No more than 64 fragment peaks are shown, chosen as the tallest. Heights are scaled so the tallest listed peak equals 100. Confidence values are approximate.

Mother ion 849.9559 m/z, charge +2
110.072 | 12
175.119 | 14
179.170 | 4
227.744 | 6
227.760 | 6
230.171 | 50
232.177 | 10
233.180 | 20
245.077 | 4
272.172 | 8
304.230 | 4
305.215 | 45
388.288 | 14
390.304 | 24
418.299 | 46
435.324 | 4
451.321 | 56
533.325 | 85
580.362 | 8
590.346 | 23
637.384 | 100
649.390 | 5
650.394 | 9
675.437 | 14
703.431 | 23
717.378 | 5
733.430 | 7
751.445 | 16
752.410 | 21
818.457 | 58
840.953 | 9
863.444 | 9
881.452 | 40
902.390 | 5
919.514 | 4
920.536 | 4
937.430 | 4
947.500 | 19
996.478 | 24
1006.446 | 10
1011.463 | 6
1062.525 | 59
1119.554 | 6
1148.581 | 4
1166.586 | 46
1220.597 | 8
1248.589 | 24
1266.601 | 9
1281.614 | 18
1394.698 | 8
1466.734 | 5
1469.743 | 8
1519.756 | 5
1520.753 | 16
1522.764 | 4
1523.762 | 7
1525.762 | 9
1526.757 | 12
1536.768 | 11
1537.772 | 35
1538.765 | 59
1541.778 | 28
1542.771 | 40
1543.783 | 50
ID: (tmtpro)-LDGLDEDGEK(tmtpro)
Probability correct: 99%
Formula: C60[13C]14H121N13[15N]4O27 | Calculated monoisotopic mass: 1697.8969 Da | Precursor error: +0.2 ppm | Intensity explained: 59% | Cleavages seen: 9 of 9 | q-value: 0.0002 | From protein: Alpha-2-macroglobulin receptor-associated protein (LRPAP1, P30533) | Location: 98-107 | Order not shown by the fragments: none
Peaks accounted for:
110.072 | 12 "none"
175.119 | 14 "none"
179.170 | 4 "none"
227.744 | 6 "none"
227.760 | 6 "none"
230.171 | 50 "none"
232.177 | 10 "none"
233.180 | 20 "none"
245.077 | 4 "int. DE"
272.172 | 8 "none"
304.230 | 4 "none"
305.215 | 45 "cleaved tag"
388.288 | 14 "none"
390.304 | 24 "a1"
418.299 | 46 "b1"
435.324 | 4 "none"
451.321 | 56 "y1"
533.325 | 85 "b2"
580.362 | 8 "y2"
590.346 | 23 "b3"
637.384 | 100 "y3"
649.390 | 5 "none"
650.394 | 9 "none"
675.437 | 14 "a4"
703.431 | 23 "b4"
717.378 | 5 "none"
733.430 | 7 "none"
751.445 | 16 "none"
752.410 | 21 "y4"
818.457 | 58 "b5"
840.953 | 9 "prec-18^2"
863.444 | 9 "y5-18"
881.452 | 40 "y5"
902.390 | 5 "none"
919.514 | 4 "none"
920.536 | 4 "none"
937.430 | 4 "none"
947.500 | 19 "b6"
996.478 | 24 "y6"
1006.446 | 10 "none"
1011.463 | 6 "none"
1062.525 | 59 "b7"
1119.554 | 6 "b8"
1148.581 | 4 "y8-18"
1166.586 | 46 "y8"
1220.597 | 8 "a9"
1248.589 | 24 "b9"
1266.601 | 9 "none"
1281.614 | 18 "y9"
1394.698 | 8 "none"
1466.734 | 5 "none"
1469.743 | 8 "none"
1519.756 | 5 "none"
1520.753 | 16 "none"
1522.764 | 4 "none"
1523.762 | 7 "none"
1525.762 | 9 "none"
1526.757 | 12 "none"
1536.768 | 11 "none"
1537.772 | 35 "none"
1538.765 | 59 "none"
1541.778 | 28 "none"
1542.771 | 40 "none"
1543.783 | 50 "none"

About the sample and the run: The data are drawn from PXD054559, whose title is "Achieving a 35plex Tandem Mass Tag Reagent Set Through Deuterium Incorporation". The sample was obtained from Homo sapiens. The sample: material: cells. Proteins were digested with trypsin. Precursor fragmentation: HCD.